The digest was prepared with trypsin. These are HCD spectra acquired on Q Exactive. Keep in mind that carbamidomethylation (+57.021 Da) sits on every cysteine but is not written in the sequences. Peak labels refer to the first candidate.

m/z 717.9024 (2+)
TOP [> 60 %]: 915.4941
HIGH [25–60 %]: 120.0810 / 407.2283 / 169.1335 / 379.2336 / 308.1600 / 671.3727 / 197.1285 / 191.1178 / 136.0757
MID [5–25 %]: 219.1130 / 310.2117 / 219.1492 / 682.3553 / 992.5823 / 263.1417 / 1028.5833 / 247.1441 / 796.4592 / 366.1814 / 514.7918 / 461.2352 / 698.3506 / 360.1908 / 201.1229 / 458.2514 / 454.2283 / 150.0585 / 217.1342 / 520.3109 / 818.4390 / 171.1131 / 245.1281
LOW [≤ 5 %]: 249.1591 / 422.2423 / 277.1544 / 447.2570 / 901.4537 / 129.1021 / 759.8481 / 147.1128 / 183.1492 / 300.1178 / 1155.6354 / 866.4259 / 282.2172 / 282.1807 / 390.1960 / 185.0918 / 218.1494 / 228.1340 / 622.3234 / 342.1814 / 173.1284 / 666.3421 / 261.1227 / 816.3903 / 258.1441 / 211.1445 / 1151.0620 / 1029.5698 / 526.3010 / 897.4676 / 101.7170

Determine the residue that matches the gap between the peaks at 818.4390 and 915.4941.
Difference 97.0551, in line with proline (P) (residue mass 97.0528).

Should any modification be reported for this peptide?
Yes, the peptide bears cyclisation to pyroglutamate on the N-terminus.

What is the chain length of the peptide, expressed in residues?
Residue count: 14.

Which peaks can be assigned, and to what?
| m/z | ion |
|---|---|
| 147.11 | y1 |
| 218.15 | y2 |
| 390.20 | y4 |
| 461.24 | y5 |
| 671.37 | y7 |
| 818.44 | y8 |
| 915.49 | y9 |
| 458.25 | y9(2+) |
| 1028.58 | y10 |
| 514.79 | y10(2+) |
| 308.16 | b3 |
| 407.23 | b4 |
| 520.31 | b5 |
| 129.10 | y1-H2O |
| 201.12 | y2-NH3 |
| 379.23 | a4 |
| 169.13 | int. VP-CO |
| 183.15 | int. LP-CO |
| 197.13 | int. VP |
| 211.14 | int. LP |
| 217.13 | int. PF-CO |
| 245.13 | int. PF |
| 282.18 | int. PLA |
| 310.21 | int. PVL |
| 342.18 | int. PFP |
| 454.23 | int. PLAGD |
| 526.30 | int. PFPLA |
| 120.08 | Imm-F |

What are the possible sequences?
[-17.0265]-QVPVLPFPLAGDAK, 0.99

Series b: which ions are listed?
b3, b4 and b5.